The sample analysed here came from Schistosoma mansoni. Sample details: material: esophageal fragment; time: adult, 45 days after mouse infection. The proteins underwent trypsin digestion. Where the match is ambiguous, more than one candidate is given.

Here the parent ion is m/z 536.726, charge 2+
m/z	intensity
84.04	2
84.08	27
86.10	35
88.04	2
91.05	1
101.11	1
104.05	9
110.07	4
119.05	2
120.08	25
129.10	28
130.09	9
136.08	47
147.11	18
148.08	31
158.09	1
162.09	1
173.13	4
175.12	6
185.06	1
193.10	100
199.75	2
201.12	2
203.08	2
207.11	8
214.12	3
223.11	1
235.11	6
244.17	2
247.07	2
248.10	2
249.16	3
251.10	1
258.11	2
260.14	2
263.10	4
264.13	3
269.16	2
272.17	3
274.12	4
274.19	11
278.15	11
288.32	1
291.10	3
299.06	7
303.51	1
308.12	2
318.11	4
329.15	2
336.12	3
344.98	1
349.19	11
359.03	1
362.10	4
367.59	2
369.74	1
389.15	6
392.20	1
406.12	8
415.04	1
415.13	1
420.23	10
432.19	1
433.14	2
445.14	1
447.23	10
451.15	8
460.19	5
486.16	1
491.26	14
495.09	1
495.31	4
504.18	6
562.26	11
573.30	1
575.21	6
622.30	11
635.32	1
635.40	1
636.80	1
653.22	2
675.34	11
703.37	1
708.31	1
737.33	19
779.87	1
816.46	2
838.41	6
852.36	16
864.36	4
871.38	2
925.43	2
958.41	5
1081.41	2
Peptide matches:
- [Carbamidomethyl]-YDDMAAAMK (0.85)
Molecular formula: C44H69N11O16S2
Calculated mass: 1071.4365 Da
Bonds covered: 8 of 8
Order not fixed by the main ion series: none
Assignments:
K-NH3 immonium: 84.08
D immonium: 88.04
K immonium: 101.11
M immonium: 104.05
y1-H2O: 129.10
y1-NH3: 130.09
Y immonium: 136.08
y1: 147.11
a1: 193.10
internal-MA: 203.08
internal-AAA: 214.12
internal-DM: 247.07
y2-H2O: 260.14
internal-MAA: 274.12
y2: 278.15
a2: 308.12
b2-H2O: 318.11
b2: 336.12
y3: 349.19
internal-DDM: 362.10
internal-DMAA: 389.15
y4: 420.23
b3-H2O: 433.14
b3: 451.15
y5: 491.26
y6: 622.30
b5: 653.22
y7: 737.33
y8: 852.36